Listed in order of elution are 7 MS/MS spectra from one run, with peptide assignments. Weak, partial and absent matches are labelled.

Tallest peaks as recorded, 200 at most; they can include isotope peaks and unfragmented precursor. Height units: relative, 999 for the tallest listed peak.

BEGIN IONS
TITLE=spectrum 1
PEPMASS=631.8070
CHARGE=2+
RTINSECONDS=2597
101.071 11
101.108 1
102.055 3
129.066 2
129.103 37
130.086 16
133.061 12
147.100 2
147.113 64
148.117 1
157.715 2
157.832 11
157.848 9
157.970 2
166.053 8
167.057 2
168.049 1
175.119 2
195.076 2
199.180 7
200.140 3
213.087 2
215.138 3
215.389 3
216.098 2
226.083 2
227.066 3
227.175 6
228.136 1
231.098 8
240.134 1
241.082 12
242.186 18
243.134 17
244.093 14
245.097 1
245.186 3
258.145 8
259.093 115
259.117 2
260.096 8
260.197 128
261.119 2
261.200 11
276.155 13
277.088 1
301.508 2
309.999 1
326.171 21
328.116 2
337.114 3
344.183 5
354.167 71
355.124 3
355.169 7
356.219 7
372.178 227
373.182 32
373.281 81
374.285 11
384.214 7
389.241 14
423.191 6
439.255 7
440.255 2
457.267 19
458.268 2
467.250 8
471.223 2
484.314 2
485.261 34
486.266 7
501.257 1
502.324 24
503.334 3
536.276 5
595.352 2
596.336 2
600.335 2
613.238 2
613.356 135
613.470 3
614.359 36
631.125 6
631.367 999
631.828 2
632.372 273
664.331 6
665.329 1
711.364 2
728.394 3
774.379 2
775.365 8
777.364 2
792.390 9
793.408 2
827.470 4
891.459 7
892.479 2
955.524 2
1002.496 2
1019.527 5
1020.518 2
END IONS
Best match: DQQVQQLM(+15.99)EK, 90%
Modifications: oxidation on M8
Precursor error: +1.7 ppm
Intensity explained: 9%
Precursor neutral mass: 1261.599 Da
Assignments: immonium Q at 101.07, immonium K at 101.11, immonium E at 102.06, y1-H2O at 129.10, y1-NH3 at 130.09, y1 at 147.11, y1 13C at 148.12, a2 at 216.10, b2-H2O at 226.08, b2-NH3 at 227.07, b2 at 244.09, b2 13C at 245.10, y2-H2O at 258.15, y2 at 276.16, b3-NH3 at 355.12, y3 at 423.19, b4 at 471.22, y8-H2O++ at 501.26, y4 at 536.28, y5-CH4SO at 600.34, y5 at 664.33, y5 13C at 665.33, y6-CH4SO at 728.39, y6-H2O at 774.38, y6-NH3 at 775.37, y6 at 792.39, y7 at 891.46, y8-CH4SO at 955.52, y8-NH3 at 1002.50, y8 at 1019.53

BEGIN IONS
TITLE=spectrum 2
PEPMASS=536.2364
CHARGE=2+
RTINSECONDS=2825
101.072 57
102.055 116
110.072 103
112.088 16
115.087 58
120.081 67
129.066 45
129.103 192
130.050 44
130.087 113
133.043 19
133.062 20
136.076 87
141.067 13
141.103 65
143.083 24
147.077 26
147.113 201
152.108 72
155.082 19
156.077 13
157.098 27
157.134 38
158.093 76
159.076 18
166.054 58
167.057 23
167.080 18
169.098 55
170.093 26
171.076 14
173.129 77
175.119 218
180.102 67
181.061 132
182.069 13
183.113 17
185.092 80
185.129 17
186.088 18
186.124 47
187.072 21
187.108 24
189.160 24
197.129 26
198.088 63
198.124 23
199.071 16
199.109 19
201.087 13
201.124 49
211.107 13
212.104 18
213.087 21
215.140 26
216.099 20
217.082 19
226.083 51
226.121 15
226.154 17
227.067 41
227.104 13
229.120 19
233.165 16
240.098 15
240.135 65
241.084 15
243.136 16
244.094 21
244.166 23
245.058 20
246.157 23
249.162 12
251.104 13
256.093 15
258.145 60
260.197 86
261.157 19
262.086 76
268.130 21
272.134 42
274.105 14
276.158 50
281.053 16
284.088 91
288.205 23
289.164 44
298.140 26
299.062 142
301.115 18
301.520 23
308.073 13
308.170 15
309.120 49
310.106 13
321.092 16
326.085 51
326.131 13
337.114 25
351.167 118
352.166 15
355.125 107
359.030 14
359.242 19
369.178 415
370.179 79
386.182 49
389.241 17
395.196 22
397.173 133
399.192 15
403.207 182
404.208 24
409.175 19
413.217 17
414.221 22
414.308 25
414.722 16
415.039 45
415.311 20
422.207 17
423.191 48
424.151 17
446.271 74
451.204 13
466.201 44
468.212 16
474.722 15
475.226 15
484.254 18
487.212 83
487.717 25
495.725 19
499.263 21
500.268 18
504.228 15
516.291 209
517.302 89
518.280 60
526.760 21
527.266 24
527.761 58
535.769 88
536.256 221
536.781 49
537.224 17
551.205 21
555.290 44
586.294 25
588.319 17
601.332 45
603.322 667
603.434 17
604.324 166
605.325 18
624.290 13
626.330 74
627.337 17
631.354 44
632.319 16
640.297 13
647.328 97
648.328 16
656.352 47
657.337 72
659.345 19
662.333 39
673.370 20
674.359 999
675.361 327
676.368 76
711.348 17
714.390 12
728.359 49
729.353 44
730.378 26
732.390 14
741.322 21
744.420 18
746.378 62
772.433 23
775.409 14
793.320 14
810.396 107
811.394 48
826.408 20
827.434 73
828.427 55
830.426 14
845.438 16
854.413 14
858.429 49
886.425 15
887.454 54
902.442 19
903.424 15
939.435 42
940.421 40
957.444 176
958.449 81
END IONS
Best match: NM(+15.99)YEEEIK, 90%
Modifications: oxidation on M2
Precursor error: -0.7 ppm
Intensity explained: 12%
Taxon: Gallus gallus
Precursor neutral mass: 1070.458 Da
Assignments: immonium E at 102.06, y1-H2O at 129.10, y1-NH3 at 130.09, immonium Y at 136.08, y1 at 147.11, b2-CH4SO at 198.09, b2-NH3 at 245.06, y2 at 260.20, b2 at 262.09, y3 at 389.24, y4-H2O at 500.27, y4 at 518.28, y5 at 647.33, y5 13C at 648.33, y6 at 810.40, y6 13C at 811.39

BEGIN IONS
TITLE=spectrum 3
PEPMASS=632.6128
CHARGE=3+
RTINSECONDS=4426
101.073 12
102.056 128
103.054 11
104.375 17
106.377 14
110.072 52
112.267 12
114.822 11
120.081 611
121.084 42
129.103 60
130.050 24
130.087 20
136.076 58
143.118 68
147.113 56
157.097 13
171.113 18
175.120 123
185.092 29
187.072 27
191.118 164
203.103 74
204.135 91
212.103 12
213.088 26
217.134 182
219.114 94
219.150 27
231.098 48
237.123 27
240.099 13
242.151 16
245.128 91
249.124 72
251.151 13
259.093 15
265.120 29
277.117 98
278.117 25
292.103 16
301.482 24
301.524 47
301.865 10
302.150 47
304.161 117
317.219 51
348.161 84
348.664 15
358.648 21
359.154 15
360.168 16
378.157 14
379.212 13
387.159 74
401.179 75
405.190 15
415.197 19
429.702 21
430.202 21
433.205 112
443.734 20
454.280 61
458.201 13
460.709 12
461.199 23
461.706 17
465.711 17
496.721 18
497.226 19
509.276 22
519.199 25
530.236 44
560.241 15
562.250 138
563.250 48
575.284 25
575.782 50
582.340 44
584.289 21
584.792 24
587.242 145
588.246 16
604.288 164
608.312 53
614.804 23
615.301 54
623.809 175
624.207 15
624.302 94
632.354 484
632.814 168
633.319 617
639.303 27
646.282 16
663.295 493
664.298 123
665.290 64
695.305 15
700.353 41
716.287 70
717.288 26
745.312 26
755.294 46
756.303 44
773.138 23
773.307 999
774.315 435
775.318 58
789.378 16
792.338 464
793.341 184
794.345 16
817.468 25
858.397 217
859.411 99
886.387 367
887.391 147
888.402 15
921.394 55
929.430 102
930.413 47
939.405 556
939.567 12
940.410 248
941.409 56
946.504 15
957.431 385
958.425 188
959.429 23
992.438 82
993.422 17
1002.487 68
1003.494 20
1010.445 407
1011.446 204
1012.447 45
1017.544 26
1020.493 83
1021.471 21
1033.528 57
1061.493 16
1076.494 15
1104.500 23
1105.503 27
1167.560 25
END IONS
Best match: REDGEEGIAFETEEER, 99%
Modifications: none
Precursor error: -0.8 ppm
Intensity explained: 66%
Taxon: Gallus gallus
Precursor neutral mass: 1894.817 Da
Assignments: immonium E at 102.06, immonium F at 120.08, immonium F 13C at 121.08, int(GI-CO) at 143.12, int(GI) at 171.11, y1 at 175.12, int(GE) at 187.07, int(AF-CO) at 191.12, int(ET-CO) at 203.10, int(ET-H2O) at 213.09, int(AF) at 219.11, int(ET) at 231.10, int(GIA) at 242.15, int(FE-CO) at 249.12, int(EE) at 259.09, int(FE) at 277.12, int(FE) 13C at 278.12, y2 at 304.16, b6++ at 358.65, b7-H2O++ at 378.16, b7++ at 387.16, b3 at 401.18, y3-H2O at 415.20, a4 at 430.20, y3 at 433.21, b4 at 458.20, y7-H2O++ at 461.20, y8-H2O++ at 496.72, y8-H2O++ 13C at 497.23, y4 at 562.25, y4 13C at 563.25, b5 at 587.24, b5 13C at 588.25, y5 at 663.30, y5 13C at 664.30, b6 at 716.29, b6 13C at 717.29, a7 at 745.31, b7-H2O at 755.29, b7-H2O 13C at 756.30, b7 at 773.31, b7 13C at 774.32, b7 13C2 at 775.32, y6 at 792.34, y6 13C at 793.34, y6 13C2 at 794.35, a8 at 858.40, b8 at 886.39, b8 13C at 887.39, b8 13C2 at 888.40, y7-H2O at 921.39, a9 at 929.43, y7 at 939.41, y7 13C at 940.41, y7 13C2 at 941.41, b9 at 957.43, y8-H2O at 992.44, y8-NH3 at 993.42, y8 at 1010.45, y8 13C at 1011.45, y8 13C2 at 1012.45, b10 at 1104.50, b10 13C at 1105.50

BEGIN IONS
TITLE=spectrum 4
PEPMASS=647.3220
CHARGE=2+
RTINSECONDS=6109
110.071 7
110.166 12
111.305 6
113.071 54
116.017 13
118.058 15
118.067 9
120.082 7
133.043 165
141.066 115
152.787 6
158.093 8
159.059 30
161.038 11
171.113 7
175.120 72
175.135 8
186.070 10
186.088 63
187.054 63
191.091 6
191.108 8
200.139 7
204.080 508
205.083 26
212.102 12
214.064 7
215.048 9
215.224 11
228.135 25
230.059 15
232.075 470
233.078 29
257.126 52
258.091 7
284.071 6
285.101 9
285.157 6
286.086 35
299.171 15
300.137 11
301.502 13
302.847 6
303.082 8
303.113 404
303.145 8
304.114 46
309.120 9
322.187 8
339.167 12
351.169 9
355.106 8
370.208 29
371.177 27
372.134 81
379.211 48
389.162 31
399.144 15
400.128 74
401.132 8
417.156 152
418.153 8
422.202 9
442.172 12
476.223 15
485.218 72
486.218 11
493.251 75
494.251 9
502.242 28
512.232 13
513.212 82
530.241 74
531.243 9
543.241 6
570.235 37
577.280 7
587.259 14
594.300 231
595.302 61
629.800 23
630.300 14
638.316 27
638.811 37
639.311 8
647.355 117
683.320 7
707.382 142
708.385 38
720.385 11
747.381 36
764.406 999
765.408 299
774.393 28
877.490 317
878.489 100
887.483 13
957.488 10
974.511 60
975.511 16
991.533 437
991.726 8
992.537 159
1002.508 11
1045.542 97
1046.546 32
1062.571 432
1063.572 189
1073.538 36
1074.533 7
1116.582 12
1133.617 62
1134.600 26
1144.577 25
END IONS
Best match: C(+57.02)AANLGLTNGFR, 99%
Modifications: carbamidomethylation on C1
Precursor error: -0.1 ppm
Intensity explained: 85%
Precursor neutral mass: 1292.629 Da
Assignments: immonium F at 120.08, a1 at 133.04, y1-NH3 at 158.09, int(LG) at 171.11, y1 at 175.12, int(AN) at 186.09, int(NL-CO) at 200.14, a2 at 204.08, a2 13C at 205.08, b2-H2O at 214.06, int(NL) at 228.14, b2 at 232.08, b2 13C at 233.08, int(AAN) at 257.13, b3-H2O at 285.10, int(NLG) at 285.16, int(ANL) at 299.17, b3 at 303.11, b3 13C at 304.11, y2 at 322.19, int(AANL) at 370.21, y3 at 379.21, a4 at 389.16, b4-H2O at 399.14, b4-NH3 at 400.13, b4-NH3 13C at 401.13, b4 at 417.16, y4-NH3 at 476.22, y4 at 493.25, y4 13C at 494.25, a5 at 502.24, b5-H2O at 512.23, b5-NH3 at 513.21, b5 at 530.24, b5 13C at 531.24, b6-NH3 at 570.24, y5-NH3 at 577.28, b6 at 587.26, y5 at 594.30, y5 13C at 595.30, prec-H2O++ at 638.32, prec-NH3++ at 638.81, prec-NH3++ 13C at 639.31, b7-NH3 at 683.32, y6 at 707.38, y6 13C at 708.39, y7-NH3 at 747.38, y7 at 764.41, y7 13C at 765.41, y8 at 877.49, y8 13C at 878.49, y9-NH3 at 974.51, y9-NH3 13C at 975.51, y9 at 991.53, y9 13C at 992.54, y10-NH3 at 1045.54, y10-NH3 13C at 1046.55, y10 at 1062.57, y10 13C at 1063.57, y11-NH3 at 1116.58, y11 at 1133.62

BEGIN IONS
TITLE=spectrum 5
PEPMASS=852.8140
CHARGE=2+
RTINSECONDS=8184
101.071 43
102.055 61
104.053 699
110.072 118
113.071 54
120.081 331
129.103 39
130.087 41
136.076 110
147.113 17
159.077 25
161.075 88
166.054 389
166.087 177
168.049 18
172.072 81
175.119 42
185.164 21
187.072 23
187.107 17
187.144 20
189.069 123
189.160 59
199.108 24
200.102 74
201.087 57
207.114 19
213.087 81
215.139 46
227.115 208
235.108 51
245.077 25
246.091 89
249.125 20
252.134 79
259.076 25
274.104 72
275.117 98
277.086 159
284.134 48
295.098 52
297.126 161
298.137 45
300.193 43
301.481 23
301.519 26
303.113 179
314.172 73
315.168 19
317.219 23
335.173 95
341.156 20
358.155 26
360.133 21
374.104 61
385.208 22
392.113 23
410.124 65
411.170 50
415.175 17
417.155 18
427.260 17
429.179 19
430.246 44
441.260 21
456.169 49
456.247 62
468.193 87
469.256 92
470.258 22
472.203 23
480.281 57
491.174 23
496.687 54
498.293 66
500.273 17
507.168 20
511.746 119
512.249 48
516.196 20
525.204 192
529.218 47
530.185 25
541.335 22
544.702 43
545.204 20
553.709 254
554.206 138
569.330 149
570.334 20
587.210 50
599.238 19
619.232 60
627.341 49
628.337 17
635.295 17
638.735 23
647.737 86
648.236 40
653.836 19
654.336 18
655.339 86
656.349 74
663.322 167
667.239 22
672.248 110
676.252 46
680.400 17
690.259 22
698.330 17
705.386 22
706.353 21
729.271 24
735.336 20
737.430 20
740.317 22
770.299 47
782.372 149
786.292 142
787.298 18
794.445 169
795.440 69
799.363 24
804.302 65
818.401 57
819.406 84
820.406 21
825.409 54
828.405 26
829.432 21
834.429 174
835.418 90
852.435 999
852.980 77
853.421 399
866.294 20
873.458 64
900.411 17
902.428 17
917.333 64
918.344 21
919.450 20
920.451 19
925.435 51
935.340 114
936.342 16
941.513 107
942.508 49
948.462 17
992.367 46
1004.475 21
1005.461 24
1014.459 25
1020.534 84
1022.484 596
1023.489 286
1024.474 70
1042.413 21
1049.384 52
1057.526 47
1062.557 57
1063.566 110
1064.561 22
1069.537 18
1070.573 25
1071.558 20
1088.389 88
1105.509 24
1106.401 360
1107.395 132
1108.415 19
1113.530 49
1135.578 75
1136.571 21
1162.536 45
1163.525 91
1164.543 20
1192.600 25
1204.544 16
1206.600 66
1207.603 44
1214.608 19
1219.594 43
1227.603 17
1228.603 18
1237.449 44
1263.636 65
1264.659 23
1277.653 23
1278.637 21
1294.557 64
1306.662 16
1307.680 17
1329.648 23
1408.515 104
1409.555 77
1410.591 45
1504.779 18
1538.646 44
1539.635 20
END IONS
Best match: EPAMGGM(+15.99)GGMGGGMGGGMF, 50%; else EPAM(+15.99)GGMGGMGGGMGGGMF, 35%
Taxon: Gallus gallus
Precursor neutral mass: 1703.613 Da
Assignments for the leading candidate: a1 at 102.06, immonium M at 104.05, immonium F at 120.08, y1 at 166.09, int(GGG) at 172.07, a2 at 199.11, int(MGG) at 246.09, y2 at 297.13, b3 at 298.14, int(GGMG) at 303.11, y4 at 411.17, b4 at 429.18, y5 at 468.19, y6 at 599.24, b7-H2O at 672.25, b7 at 690.26, b8-H2O at 729.27, y9 at 770.30, b9-H2O at 786.29, b9-H2O 13C at 787.30, b9 at 804.30, b10-H2O at 917.33, b10 at 935.34, b10 13C at 936.34, b11 at 992.37, b13-CH4SO at 1042.41, b12 at 1049.38, b13-H2O at 1088.39, b13 at 1106.40, b14 at 1237.45, b17 at 1408.52

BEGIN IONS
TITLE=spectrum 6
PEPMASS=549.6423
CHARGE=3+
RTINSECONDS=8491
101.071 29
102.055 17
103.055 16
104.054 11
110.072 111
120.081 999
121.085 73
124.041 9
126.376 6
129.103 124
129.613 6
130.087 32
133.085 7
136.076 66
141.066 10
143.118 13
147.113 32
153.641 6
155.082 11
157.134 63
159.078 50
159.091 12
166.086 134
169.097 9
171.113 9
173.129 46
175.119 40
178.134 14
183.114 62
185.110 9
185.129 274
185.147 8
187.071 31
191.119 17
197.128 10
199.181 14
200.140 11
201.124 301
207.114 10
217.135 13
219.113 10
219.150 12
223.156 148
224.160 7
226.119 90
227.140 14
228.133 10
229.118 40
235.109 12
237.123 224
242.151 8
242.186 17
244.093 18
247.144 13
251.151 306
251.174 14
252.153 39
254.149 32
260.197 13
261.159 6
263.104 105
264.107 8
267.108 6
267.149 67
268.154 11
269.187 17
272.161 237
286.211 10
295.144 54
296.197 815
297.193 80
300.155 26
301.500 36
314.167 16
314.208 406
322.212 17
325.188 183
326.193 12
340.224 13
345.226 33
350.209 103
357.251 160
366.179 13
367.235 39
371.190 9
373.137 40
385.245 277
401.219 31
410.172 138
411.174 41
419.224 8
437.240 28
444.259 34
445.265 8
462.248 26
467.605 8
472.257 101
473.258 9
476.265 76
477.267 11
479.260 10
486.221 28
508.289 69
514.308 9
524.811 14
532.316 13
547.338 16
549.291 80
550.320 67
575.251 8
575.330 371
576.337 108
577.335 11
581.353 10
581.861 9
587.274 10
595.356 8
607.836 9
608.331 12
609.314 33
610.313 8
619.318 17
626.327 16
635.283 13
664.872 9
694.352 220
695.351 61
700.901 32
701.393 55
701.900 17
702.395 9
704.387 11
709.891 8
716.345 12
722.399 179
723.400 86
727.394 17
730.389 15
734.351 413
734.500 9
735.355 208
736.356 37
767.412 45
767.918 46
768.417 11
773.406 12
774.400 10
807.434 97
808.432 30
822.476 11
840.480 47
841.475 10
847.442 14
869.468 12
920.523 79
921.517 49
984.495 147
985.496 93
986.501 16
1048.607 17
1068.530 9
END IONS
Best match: LDQELKIIGEYGLR, 45%; else LDQELKLIGEYGLR, 45%
Precursor neutral mass: 1645.905 Da
Assignments for the leading candidate: immonium Q at 101.07, immonium E at 102.06, immonium Y at 136.08, y1 at 175.12, a2 at 201.12, b2 at 229.12, y3 at 345.23, b4 at 486.22, y4 at 508.29, y9++ at 524.81, y10++ at 581.35, y5-H2O at 619.32, y6 at 694.35, y6 13C at 695.35, y12-H2O++ at 700.90, y12-NH3++ at 701.39, y12-NH3++ 13C at 701.90, y12++ at 709.89, b6 at 727.39, y13++ at 767.41, y13++ 13C at 767.92, y13++ 13C2 at 768.42, y7 at 807.43, y7 13C at 808.43, b7-H2O at 822.48, b7 at 840.48, y8 at 920.52, y9 at 1048.61

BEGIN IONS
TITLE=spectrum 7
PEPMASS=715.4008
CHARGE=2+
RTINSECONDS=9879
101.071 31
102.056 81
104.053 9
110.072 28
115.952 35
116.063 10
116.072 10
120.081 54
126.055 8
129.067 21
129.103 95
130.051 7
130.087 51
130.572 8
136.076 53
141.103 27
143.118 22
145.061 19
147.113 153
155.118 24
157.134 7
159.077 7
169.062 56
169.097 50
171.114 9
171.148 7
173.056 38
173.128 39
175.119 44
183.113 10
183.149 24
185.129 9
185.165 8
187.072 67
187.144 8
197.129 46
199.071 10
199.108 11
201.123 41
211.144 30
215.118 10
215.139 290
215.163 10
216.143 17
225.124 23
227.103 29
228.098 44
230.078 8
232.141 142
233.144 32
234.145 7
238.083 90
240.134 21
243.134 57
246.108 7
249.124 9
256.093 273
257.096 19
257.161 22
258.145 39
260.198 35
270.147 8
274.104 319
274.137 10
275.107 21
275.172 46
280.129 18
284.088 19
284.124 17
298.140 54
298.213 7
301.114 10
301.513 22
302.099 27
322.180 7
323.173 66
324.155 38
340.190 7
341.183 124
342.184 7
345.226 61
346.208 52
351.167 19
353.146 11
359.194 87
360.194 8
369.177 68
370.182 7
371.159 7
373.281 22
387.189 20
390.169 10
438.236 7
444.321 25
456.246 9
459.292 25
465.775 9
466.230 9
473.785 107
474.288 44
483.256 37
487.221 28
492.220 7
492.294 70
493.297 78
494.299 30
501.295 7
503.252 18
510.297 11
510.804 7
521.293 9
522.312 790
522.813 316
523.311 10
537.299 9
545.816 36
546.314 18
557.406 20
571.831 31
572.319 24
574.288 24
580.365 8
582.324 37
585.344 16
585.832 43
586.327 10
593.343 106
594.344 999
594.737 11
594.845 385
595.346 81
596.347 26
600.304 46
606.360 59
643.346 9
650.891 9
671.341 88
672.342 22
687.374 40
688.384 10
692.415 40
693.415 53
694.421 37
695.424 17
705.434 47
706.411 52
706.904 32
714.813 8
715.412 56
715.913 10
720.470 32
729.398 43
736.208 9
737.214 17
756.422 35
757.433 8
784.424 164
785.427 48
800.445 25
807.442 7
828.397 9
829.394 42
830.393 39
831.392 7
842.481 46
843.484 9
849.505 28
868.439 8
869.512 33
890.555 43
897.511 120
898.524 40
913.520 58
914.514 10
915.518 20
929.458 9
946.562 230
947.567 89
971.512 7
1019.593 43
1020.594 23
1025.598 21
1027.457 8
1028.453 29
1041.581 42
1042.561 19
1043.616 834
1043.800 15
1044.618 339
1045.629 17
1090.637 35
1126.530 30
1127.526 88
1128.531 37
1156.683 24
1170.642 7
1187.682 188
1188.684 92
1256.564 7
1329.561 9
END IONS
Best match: EGSLPPEYLALLK, 99%
Modifications: none
Precursor error: +0.4 ppm
Intensity explained: 43%
Precursor neutral mass: 1428.787 Da
Assignments: a1 at 102.06, y1-H2O at 129.10, y1-NH3 at 130.09, immonium Y at 136.08, y1 at 147.11, a2 at 159.08, b2-H2O at 169.06, b2 at 187.07, int(GSL-H2O) at 240.13, a3 at 246.11, b3-H2O at 256.09, b3-H2O 13C at 257.10, int(GSL) at 258.15, y2 at 260.20, b3 at 274.10, b3 13C at 275.11, int(LAL) at 298.21, int(PPE) at 324.16, a4 at 359.19, a4 13C at 360.19, b4-H2O at 369.18, b4-H2O 13C at 370.18, y3 at 373.28, b4 at 387.19, int(PEY) at 390.17, y4 at 444.32, b5-H2O at 466.23, y8++ at 473.79, y8++ 13C at 474.29, int(PPEY) at 487.22, int(PEYL) at 503.25, y9++ at 522.31, y9++ 13C at 522.81, y9++ 13C2 at 523.31, y5 at 557.41, int(PEYLA) at 574.29, int(PPEYL) at 600.30, int(PPEYLA) at 671.34, int(PPEYLA) 13C at 672.34, int(PEYLAL) at 687.37, int(PEYLAL) 13C at 688.38, y6 at 720.47, y7 at 849.51, y8 at 946.56, y8 13C at 947.57, y9-H2O at 1025.60, y9 at 1043.62, y9 13C at 1044.62, y9 13C2 at 1045.63

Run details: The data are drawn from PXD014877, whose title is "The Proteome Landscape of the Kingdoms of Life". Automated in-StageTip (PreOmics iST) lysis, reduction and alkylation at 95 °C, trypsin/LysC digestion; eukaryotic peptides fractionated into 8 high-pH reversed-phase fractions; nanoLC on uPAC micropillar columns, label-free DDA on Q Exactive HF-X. Recorded for this sample: organism: Gallus gallus; fraction: high-pH fraction 7. Digestion was done with trypsin. The spectra were recorded with HCD fragmentation.